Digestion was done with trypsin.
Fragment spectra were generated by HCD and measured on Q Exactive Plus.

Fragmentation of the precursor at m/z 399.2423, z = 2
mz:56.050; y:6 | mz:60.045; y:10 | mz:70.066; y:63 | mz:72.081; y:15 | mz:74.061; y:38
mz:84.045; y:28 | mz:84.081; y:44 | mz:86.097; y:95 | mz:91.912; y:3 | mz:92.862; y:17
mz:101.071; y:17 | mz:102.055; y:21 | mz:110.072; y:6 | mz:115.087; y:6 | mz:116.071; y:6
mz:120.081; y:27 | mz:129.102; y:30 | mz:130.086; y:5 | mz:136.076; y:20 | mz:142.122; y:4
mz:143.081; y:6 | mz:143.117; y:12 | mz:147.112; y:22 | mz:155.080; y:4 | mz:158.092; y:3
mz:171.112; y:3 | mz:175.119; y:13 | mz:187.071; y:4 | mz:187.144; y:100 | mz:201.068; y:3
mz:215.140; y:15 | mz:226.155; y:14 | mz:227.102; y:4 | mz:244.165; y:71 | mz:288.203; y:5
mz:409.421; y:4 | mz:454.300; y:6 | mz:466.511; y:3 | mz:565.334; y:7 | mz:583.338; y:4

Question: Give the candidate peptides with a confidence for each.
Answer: TLEPLPK - 90%

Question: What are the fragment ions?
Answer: 147.112 is y1+, 244.165 is y2+, 454.300 is y4+, 583.338 is y5+, 215.140 is b2+, 129.102 is y1-H2O+, 130.086 is y1-NH3+, 226.155 is y2-H2O+, 565.334 is y5-H2O+, 74.061 is a1+, 187.144 is a2+, 227.102 is EP internal, 70.066 is imm(P), 84.045 is imm(E-H2O), 84.081 is imm(K-NH3), 86.097 is imm(L/I), 102.055 is imm(E)

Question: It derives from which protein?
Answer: SufE family protein (EHO51_03160, A0A3G8MB82, Methylocystis rosea), residues 29 to 35; number of other genes with the same peptide: 2.